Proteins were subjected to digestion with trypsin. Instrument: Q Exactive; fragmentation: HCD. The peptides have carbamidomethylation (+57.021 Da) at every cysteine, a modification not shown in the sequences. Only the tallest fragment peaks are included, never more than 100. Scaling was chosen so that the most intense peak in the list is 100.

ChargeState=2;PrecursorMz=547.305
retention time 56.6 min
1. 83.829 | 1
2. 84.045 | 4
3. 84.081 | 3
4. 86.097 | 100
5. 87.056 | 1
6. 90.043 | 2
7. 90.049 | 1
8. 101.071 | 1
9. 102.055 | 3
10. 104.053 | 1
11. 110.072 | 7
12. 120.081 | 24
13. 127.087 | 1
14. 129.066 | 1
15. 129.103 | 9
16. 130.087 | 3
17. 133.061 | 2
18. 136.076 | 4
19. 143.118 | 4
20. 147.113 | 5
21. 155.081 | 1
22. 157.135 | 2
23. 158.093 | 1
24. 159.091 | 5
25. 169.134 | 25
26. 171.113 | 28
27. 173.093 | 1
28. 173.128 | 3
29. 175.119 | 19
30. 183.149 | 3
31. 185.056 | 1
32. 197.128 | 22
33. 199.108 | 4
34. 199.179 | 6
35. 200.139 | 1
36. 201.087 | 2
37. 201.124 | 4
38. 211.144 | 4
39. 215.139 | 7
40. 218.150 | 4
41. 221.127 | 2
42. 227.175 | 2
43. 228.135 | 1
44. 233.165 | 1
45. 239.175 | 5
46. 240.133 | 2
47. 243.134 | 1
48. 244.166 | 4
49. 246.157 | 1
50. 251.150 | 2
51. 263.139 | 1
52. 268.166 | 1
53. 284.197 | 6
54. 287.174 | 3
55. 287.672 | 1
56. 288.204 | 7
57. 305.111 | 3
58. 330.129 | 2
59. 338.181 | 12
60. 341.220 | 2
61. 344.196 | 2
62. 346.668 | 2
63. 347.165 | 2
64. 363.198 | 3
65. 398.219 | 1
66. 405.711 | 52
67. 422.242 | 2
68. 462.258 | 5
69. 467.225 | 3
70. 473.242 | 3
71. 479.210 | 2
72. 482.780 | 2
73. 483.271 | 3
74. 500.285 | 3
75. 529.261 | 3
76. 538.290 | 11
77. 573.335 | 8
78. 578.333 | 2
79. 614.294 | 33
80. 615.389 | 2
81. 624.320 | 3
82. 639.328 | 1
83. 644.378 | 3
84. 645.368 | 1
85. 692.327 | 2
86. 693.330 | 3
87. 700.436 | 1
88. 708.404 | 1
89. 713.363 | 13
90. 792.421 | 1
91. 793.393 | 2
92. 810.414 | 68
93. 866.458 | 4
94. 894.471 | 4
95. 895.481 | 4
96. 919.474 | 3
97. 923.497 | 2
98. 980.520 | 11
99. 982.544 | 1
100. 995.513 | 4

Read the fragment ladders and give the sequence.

Converting the precursor at m/z 547.305 (2+) to neutral mass gives 1092.595 Da.

y series, C-terminal residue first, counted from water plus a proton (19.018):
y1 175.119: +156.101 = R
y2 338.181: +163.062 = Y
y3 467.225: +129.044 = E
y4 614.294: +147.069 = F
y5 713.363: +99.069 = V
y6 810.414: +97.051 = P
y7 923.497: +113.083 = L/I
y8 980.520: +57.023 = G
Delta mass, final y ion to intact peptide (MH+): 113.08 = L/I

b series, read from the N-terminus, beginning at a proton (1.007):
b2 171.113: +170.106 = a gap, perhaps A + V, or G + L/I
b3 284.197: +113.084 = L/I

The peptide assignment is IGLPVFEYR, for which the calculated mass is 1092.597 Da. Telling L from I takes more than these masses.

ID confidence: very high, 99%
What each peak is: 84.045 [imm E-H2O], 86.097 [imm L/I], 102.055 [imm E], 120.081 [imm F], 136.076 [imm Y], 143.118 [a2+], 158.093 [y1-NH3+], 169.134 [internal-PV-CO], 171.113 [b2+], 175.119 [y1+], 183.149 [internal-LP-CO], 197.128 [internal-PV], 211.144 [internal-LP], 268.166 [internal-GLP], 284.197 [b3+], 338.181 [y2+], 344.196 [internal-PVF], 405.711 [y6++], 462.258 [y7++], 467.225 [y3+], 473.242 [internal-PVFE], 614.294 [y4+], 713.363 [y5+], 793.393 [y6-NH3+], 810.414 [y6+], 923.497 [y7+], 980.520 [y8+]